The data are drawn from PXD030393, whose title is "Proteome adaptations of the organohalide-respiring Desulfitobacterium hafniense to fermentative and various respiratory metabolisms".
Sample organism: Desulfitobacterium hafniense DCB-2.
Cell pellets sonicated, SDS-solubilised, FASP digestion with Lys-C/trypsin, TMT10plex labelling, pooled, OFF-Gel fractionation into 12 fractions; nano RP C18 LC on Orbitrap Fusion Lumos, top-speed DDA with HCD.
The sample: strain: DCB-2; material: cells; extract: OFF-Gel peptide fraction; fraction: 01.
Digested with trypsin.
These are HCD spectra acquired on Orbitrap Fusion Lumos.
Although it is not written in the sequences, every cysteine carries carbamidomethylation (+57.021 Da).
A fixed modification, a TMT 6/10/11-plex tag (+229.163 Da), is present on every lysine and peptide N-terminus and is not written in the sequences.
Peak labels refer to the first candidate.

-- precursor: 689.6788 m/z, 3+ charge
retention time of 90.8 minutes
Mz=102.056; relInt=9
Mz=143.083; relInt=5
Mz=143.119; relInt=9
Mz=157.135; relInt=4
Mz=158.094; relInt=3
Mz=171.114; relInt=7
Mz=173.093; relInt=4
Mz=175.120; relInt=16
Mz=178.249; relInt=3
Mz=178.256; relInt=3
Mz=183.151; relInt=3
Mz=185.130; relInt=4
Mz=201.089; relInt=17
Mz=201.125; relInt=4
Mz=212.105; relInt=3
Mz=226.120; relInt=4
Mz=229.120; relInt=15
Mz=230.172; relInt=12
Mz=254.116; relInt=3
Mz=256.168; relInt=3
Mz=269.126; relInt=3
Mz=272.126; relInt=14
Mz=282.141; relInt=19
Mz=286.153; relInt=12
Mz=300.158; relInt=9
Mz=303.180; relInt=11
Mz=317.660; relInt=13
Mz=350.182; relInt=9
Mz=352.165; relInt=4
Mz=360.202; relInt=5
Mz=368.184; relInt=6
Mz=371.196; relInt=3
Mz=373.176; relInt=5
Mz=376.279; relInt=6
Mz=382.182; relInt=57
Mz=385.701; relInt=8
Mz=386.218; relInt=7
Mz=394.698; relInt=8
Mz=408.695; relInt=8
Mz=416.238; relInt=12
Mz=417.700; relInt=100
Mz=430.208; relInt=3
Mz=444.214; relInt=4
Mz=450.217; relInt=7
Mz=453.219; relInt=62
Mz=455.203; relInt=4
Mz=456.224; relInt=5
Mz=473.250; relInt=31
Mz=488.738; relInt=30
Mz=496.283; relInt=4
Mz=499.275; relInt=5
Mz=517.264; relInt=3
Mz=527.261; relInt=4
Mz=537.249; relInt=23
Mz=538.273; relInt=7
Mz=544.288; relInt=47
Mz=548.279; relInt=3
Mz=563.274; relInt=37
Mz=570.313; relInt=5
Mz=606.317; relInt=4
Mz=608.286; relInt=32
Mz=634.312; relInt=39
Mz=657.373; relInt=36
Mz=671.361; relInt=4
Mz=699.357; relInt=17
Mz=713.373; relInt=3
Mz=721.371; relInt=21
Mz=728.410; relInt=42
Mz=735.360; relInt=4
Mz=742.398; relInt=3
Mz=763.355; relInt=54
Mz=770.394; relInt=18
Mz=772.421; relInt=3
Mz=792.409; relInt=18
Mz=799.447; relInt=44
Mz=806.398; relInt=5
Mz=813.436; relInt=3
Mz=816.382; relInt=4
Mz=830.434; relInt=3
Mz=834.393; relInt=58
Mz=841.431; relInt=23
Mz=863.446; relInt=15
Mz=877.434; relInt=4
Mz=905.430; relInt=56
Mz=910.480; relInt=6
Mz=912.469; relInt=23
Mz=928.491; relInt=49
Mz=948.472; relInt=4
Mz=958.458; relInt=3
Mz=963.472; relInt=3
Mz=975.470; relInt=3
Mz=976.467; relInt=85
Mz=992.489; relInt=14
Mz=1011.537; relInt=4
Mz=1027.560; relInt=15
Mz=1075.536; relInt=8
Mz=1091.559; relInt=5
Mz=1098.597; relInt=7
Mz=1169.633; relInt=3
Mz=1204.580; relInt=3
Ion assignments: 175.12 -> y1 +R; 303.18 -> y2 +Q; 450.22 -> y3 +M(ox); 537.25 -> y4 +S; 269.13 -> y4²⁺; 608.29 -> y5 +A; 721.37 -> y6 +L; 792.41 -> y7 +A; 863.45 -> y8 +A; 992.49 -> y9 +E; 1091.56 -> y10 +V; 416.24 -> b2 +GE; 563.27 -> b3 +M(ox); 634.31 -> b4 +A; 763.36 -> b5 +E; 834.39 -> b6 +A; 905.43 -> b7 +A; 976.47 -> b8 +A; 1075.54 -> b9 +V; 1204.58 -> b10 +E; 158.09 -> y1-NH3; 286.15 -> y2-NH3; 386.22 -> y3-CH4SO; 473.25 -> y4-CH4SO; 544.29 -> y5-CH4SO; 657.37 -> y6-CH4SO; 728.41 -> y7-CH4SO; 799.45 -> y8-CH4SO; 928.49 -> y9-CH4SO; 975.47 -> y9-NH3; 1027.56 -> y10-CH4SO; 1098.60 -> y11-CH4SO; 1169.63 -> y12-CH4SO; 499.28 -> b3-CH4SO; 570.31 -> b4-CH4SO; 699.36 -> b5-CH4SO; 770.39 -> b6-CH4SO; 816.38 -> b6-H2O; 841.43 -> b7-CH4SO; 912.47 -> b8-CH4SO; 958.46 -> b8-H2O; 1011.54 -> b9-CH4SO; 606.32 -> a4; 735.36 -> a5; 806.40 -> a6; 877.43 -> a7; 948.47 -> a8; 254.12 -> int(AEA-H2O); 256.17 -> int(AAL); 272.13 -> int(AEA); 300.16 -> int(AVE); 371.20 -> int(AAVE); 102.06 -> imm(E); 230.17 -> whole tag
Rank 1: GEM(ox)AEAAAVEAALASM(ox)QR [secure, 99%]
Modifications: oxidation on M3 and oxidation on M16
Formula: C81[13C]4H144N23[15N]O31S2
Calculated mass: 2065.9975 Da
Precursor mass error: +8.2 ppm
Backbone bonds with an ion: 16 of 17
Organism: Desulfitobacterium hafniense
Precursor neutral mass: 2066.015 Da